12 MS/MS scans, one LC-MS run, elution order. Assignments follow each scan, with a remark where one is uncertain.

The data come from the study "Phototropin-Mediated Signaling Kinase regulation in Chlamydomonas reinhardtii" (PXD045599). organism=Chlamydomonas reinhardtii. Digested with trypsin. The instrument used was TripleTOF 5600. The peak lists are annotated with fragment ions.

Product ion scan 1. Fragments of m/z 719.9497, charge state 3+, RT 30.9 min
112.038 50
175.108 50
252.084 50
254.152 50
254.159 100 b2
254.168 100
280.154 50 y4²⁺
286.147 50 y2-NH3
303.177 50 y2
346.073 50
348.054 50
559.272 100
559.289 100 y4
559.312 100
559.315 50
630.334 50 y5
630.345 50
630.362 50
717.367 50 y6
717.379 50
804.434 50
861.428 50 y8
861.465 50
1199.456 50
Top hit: RPGES[+79.9663]DDDDDDGSSAQQQR
ID confidence: 90%

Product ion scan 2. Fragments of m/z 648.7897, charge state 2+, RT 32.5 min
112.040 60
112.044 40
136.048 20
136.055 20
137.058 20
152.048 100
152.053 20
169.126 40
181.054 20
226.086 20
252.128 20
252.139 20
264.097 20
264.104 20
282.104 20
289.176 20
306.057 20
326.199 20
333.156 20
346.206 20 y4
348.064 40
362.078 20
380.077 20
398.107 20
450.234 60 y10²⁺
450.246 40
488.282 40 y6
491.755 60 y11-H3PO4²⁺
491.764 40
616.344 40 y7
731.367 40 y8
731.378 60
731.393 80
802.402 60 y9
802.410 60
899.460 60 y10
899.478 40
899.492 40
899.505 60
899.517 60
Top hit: EST[+79.9663]PADQAAGAAK
ID confidence: 90%
Competing matches: ES[+79.9663]TPADQAAGAAK (prob. 10%)
Same sequence; the site is what is uncertain.

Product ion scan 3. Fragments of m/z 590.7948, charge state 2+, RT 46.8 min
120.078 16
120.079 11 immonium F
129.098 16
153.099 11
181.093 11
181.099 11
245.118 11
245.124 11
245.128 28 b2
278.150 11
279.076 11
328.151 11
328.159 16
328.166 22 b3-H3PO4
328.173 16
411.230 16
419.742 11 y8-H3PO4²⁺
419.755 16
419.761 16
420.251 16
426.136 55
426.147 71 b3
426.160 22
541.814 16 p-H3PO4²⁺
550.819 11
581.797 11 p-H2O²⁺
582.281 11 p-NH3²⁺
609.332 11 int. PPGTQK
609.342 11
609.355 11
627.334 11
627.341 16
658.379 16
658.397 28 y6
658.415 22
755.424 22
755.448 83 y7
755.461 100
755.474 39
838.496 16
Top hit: FPT[+79.9663]PPGTQKK
ID confidence: 90%

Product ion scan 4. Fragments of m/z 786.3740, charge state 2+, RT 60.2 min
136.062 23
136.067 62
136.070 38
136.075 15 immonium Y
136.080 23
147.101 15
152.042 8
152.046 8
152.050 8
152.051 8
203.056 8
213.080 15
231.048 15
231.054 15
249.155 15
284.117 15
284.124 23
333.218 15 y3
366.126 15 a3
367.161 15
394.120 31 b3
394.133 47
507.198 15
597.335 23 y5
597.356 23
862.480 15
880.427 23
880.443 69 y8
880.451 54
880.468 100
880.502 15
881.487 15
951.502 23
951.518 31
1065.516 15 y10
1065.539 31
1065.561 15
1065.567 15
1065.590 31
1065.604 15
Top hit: DDYLNAPGETYSVK
ID confidence: 90%

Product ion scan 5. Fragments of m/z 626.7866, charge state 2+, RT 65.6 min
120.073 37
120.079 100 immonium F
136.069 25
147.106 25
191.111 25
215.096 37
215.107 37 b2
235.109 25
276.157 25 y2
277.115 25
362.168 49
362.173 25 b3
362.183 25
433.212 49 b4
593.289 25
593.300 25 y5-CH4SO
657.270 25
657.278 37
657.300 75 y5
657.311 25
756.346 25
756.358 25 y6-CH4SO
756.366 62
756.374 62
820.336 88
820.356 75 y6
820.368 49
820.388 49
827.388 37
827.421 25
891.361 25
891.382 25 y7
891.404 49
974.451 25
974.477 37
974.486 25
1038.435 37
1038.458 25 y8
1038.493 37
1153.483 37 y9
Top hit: VDFAYSM[+15.9949]FEK
ID confidence: 99%

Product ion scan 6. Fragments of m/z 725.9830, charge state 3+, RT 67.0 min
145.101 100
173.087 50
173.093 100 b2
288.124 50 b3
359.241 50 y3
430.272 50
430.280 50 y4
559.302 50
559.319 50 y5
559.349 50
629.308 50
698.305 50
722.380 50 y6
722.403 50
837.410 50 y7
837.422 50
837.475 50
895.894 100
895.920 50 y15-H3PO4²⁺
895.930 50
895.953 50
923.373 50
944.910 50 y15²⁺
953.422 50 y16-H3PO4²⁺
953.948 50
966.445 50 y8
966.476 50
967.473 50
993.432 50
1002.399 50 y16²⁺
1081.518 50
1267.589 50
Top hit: TADPSRNS[+79.9663]WDEDYEAALR
ID confidence: 70%
Competing matches: TADPS[+79.9663]RNSWDEDYEAALR (prob. 20%)
Same sequence; the site is what is uncertain.

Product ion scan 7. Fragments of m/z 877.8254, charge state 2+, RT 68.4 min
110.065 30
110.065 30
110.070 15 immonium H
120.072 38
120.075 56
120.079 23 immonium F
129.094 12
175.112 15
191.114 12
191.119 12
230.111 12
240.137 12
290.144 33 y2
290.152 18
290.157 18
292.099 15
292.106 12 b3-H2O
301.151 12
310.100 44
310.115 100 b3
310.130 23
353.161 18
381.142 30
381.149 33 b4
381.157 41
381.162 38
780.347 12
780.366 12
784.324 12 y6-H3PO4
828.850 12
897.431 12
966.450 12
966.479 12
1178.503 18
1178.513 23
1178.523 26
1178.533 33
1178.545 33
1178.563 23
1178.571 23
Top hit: DGHAPDS[+79.9663]LS[+79.9663]FYDDR
ID confidence: 80%
Competing matches: DGHAPDS[+79.9663]LSFY[+79.9663]DDR (prob. 5%)
Same sequence; the site is what is uncertain.

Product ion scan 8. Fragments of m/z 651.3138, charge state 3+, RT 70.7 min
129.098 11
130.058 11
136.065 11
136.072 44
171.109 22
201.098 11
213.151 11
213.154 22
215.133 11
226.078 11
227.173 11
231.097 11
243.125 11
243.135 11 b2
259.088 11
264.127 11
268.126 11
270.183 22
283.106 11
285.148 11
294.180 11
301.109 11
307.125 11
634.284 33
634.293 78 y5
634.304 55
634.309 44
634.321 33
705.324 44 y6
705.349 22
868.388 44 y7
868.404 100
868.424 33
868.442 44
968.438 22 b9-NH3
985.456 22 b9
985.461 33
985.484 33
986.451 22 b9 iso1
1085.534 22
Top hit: IEEELGENAVYAGESWR
ID confidence: 90%

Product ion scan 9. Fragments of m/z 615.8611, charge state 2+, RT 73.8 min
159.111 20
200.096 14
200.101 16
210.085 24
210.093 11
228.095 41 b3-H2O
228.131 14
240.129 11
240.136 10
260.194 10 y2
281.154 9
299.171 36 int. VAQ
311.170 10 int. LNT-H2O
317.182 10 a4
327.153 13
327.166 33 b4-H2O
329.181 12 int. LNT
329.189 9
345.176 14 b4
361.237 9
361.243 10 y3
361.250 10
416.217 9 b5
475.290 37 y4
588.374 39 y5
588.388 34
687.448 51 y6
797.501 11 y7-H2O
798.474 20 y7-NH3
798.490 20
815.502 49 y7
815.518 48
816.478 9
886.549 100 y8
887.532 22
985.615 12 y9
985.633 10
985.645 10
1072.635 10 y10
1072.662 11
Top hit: ASSVAQVLNTLK
ID confidence: 99%

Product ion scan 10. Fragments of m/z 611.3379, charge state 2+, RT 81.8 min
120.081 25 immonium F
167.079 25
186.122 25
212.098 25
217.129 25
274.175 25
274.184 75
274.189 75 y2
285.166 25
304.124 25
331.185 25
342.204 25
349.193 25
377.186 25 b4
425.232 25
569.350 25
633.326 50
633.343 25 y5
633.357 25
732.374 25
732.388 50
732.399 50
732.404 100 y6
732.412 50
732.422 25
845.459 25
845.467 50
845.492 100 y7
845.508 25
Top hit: ASAFIVFPDVR
ID confidence: 90%

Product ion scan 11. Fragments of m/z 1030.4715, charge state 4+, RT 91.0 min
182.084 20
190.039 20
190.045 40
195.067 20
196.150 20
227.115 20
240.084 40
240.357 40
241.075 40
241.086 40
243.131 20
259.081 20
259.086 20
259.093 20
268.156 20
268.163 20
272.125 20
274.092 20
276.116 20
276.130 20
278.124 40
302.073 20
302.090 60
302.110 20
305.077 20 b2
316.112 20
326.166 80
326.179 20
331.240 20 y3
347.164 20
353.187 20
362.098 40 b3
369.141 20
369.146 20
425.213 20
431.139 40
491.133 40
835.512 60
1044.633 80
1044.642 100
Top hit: [+42.0106]-M[+15.9949]DGEEQLEEQAEAQPVAHS[+79.9663]PDEEEEEPIDIFQAIK
ID confidence: 60%

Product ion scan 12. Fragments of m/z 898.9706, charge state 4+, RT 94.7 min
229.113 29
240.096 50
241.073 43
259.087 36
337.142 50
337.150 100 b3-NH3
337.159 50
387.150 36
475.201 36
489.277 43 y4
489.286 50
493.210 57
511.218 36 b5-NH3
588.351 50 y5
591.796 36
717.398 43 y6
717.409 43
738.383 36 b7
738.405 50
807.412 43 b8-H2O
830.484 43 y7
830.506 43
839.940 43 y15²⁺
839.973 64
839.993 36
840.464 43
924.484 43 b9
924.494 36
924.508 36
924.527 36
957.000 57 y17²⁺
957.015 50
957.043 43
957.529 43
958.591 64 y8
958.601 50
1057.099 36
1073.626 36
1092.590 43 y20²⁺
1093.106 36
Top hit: QPQSSPLSVEEQVASLYAGTNGYLDKLEVSQVR
ID confidence: 90%